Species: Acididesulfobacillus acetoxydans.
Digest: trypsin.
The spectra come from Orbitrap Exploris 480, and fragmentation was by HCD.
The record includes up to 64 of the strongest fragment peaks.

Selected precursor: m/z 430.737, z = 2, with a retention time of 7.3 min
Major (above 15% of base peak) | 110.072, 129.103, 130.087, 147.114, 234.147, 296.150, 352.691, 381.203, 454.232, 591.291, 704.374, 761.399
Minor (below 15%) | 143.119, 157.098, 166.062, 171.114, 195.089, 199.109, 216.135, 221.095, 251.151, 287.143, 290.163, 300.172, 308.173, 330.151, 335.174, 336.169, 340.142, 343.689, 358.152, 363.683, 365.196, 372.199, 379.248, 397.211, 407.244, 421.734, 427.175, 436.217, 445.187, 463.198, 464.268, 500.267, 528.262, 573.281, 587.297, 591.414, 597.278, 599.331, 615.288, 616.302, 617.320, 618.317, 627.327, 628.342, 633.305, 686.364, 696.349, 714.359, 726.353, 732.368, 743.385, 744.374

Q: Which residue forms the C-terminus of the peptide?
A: Lysine, i.e. K.

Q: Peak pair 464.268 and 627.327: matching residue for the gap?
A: The match is tyrosine (Y): gap 163.059, residue mass 163.063.

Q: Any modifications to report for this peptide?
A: No.

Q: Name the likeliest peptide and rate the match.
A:
1. VGIHGYSK 99%

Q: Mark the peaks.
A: y5 at 591.291, y7 at 761.399, y7++ at 381.203, y5++ at 296.150, y4 at 454.232, a2 at 129.103, H immonium at 110.072, y1 at 147.114, y1-NH3 at 130.087, y2 at 234.147, y6++ at 352.691, y6 at 704.374, y3 at 397.211, y5-H2O at 573.281, b2 at 157.098, GI-CO internal at 143.119, p-H2O++ at 421.734, HGY internal at 358.152, a4 at 379.248, GIH internal at 308.173, HGYS internal at 445.187, b7 at 714.359, b4 at 407.244, HG internal at 195.089, b5 at 464.268, a6 at 599.331, b6 at 627.327, y2-H2O at 216.135, y7-H2O++ at 372.199, GIHG internal at 365.196, b7-H2O at 696.349, y7-H2O at 743.385, IH internal at 251.151, y6-H2O at 686.364, GI internal at 171.114, y6-H2O++ at 343.689, y7-NH3 at 744.374, y5-H2O++ at 287.143, y4-H2O at 436.217, GY internal at 221.095

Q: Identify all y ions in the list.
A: y1, y2, y3, y4, y5, y6 and y7.